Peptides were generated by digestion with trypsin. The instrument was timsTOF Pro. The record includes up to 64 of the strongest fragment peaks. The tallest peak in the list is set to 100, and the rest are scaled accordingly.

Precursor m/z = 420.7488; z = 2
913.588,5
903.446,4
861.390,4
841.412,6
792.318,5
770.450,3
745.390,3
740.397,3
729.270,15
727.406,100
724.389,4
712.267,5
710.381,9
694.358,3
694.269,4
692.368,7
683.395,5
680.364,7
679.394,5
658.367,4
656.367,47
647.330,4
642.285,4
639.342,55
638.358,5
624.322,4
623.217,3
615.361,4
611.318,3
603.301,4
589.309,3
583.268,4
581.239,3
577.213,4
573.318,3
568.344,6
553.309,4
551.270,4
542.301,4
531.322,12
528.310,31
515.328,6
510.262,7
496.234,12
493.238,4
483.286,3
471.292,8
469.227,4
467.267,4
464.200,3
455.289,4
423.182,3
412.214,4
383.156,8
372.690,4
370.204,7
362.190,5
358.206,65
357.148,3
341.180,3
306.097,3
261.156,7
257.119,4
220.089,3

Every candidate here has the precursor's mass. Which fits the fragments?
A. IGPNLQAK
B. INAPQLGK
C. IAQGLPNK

The answer is IAQGLPNK, option C.

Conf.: very high
Interpreted peaks: 261.156 -> y2 | 358.206 -> y3 | 471.292 -> y4 | 528.310 -> y5 | 656.367 -> y6 | 727.406 -> y7 | 370.204 -> b4 | 483.286 -> b5 | 341.180 -> y3-NH3 | 639.342 -> y6-NH3 | 710.381 -> y7-NH3